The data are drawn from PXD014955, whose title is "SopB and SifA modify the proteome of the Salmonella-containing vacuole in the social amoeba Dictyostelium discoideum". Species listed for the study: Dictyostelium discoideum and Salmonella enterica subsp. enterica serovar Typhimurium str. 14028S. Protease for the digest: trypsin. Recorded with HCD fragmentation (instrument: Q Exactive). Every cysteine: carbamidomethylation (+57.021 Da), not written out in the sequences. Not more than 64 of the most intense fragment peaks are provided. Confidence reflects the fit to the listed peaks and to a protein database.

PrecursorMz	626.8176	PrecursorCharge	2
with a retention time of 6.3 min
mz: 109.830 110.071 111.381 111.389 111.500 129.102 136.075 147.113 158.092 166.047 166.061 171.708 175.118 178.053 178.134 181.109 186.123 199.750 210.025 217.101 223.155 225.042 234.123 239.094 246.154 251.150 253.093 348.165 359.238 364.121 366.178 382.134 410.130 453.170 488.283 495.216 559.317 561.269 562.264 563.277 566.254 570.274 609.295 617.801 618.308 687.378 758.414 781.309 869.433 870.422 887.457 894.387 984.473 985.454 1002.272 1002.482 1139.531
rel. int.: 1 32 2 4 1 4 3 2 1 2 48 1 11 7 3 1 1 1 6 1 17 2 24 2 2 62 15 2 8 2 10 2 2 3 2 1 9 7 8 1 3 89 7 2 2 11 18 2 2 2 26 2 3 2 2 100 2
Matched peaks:
ion	m/z
y1 +R	175.118
y2 +A	246.154
y3 +L	359.238
y4 +E	488.283
y5 +A	559.317
y6 +Q	687.378
y7 +A	758.414
y8 +E	887.457
y9 +D	1002.482
y10 +H	1139.531
y10^2	570.274
b2 +IH	251.150
b3 +D	366.178
b4 +E	495.216
b5 +A	566.254
b8 +QAE	894.387
y1-NH3	158.092
y8-H2O	869.433
y8-NH3	870.422
y9-H2O	984.473
y9-NH3	985.454
y10-H2O^2	561.269
b3-H2O	348.165
a2	223.155
parent-NH3^2	618.308
int. HD	253.093
int. HDE-H2O	364.121
int. HDE	382.134
int. HDEA	453.170
immonium H	110.071
Best candidate: IHDEAQAELAR, very strong, 99%
Formula: C52H85N17O19
Mass error: -0.1 ppm
Explained intensity: 76%
Protein match: Major vault protein alpha (mvpA, P34118)
Protein positions: 667-677
Order taken from the database: none